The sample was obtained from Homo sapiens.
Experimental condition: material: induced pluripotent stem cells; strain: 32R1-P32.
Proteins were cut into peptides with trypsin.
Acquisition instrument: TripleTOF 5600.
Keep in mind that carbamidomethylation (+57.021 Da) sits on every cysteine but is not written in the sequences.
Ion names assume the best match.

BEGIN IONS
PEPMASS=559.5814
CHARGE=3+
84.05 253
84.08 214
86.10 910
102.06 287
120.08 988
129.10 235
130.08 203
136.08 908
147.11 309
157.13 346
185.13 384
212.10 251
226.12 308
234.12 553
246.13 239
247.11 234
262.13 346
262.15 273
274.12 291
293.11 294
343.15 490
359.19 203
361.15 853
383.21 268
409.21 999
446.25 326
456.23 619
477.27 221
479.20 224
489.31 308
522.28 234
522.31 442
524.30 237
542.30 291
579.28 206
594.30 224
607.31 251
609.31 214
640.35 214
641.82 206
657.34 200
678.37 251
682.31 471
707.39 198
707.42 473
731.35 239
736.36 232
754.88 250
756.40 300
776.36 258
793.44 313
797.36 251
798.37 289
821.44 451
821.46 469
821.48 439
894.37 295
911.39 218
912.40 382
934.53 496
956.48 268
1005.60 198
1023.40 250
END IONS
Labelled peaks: 147.11 is y1 +K | 409.21 is y3 +FD | 682.31 is y5 +CI | 797.36 is y6 +D | 911.39 is y7 +N | 274.12 is b2 +LC | 361.15 is b3 +S | 130.08 is y1-NH3 | 894.37 is y7-NH3 | 1023.40 is y8-NH3 | 343.15 is b3-H2O | 456.23 is b4-H2O | 84.05 is immonium E-H2O | 84.08 is immonium K-NH3 | 86.10 is immonium L/I | 102.06 is immonium E | 120.08 is immonium F | 136.08 is immonium Y
Putative peptide: LCSLYENDCIFDK
Estimated probability: 99%
Close rivals: none in contention
Modifications: only the fixed ones | Calculated mass: 1675.7222 Da | Error: +0.1 ppm | Bond coverage: 7 of 12 | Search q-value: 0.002 | Order taken from the database: L1-C2, L4-E6, C9-I10, F11-D12